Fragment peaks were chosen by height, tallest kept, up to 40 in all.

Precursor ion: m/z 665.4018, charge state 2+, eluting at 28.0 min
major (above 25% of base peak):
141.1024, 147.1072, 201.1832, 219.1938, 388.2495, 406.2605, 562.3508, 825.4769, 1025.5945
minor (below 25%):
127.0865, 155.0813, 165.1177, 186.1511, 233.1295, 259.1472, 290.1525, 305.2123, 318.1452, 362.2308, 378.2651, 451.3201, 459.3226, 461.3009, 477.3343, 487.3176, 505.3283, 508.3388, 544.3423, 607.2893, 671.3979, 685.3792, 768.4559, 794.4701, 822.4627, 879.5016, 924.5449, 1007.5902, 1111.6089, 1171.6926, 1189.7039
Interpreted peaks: 451.3201 [y1 +K(itraq8)] | 508.3388 [y2 +G] | 825.4769 [y5 +M(ox)IG] | 924.5449 [y6 +V] | 406.2605 [b1 +(itraq8)-T] | 505.3283 [b2 +V] | 822.4627 [b5 +M(ox)IG] | 879.5016 [b6 +G] | 487.3176 [b2-H2O] | 378.2651 [a1] | 477.3343 [a2] | 794.4701 [a5] | 318.1452 [internal-M(ox)IG] | 305.2123 [cleaved tag]
Hits:
- (itraq8)-TVM(ox)IGGK(itraq8) | 90%
Molecular formula: C44[13C]14H104N14[15N]2O16S
Monoisotopic mass: 1328.7947 Da
Order taken from the database: M3-G5

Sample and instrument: Source species: Capra hircus. Ovarian proteins extracted, trypsin digested, iTRAQ labelled and pooled; Easy-nLC 1200 C18 nano-LC (60 min gradient) coupled to Orbitrap Exploris 480, nano-ESI positive, data-dependent acquisition with HCD. The digesting enzyme was trypsin.